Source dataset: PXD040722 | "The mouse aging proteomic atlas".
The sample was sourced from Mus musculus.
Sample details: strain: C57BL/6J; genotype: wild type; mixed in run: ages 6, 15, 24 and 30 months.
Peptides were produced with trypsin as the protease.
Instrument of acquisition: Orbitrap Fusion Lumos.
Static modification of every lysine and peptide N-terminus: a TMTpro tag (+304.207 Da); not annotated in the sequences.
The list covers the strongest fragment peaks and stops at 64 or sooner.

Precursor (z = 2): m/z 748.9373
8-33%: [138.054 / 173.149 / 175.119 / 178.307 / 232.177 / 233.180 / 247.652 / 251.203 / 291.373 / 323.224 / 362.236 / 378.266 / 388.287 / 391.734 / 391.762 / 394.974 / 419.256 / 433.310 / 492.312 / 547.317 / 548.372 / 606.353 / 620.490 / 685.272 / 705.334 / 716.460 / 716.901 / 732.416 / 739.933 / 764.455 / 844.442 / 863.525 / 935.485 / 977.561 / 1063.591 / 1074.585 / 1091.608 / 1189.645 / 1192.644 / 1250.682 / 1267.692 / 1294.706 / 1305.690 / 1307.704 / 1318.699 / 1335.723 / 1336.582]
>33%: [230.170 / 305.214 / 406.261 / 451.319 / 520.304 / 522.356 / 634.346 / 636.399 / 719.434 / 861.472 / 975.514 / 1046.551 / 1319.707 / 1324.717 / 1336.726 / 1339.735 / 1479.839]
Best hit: TNNLNNAK
How sure: high
Formula: C51[13C]14H111N15[15N]4O20
Theoretical neutral mass: 1495.8604 Da
Share of listed intensity explained: 41%
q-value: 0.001
Organism: Mus musculus
Neutral mass: 1495.860 Da
Residues whose order the peaks leave open: L4-N5
What each peak is: 305.214 [intact tag], 378.266 [a1], 406.261 [b1], 433.310 [y1-H2O], 451.319 [y1], 492.312 [a2], 520.304 [b2], 522.356 [y2], 606.353 [a3], 634.346 [b3], 636.399 [y3], 739.933 [p-H2O^2], 844.442 [b5-NH3], 861.472 [b5], 863.525 [y5], 975.514 [b6], 977.561 [y6], 1046.551 [b7], 1074.585 [y7-NH3], 1091.608 [y7]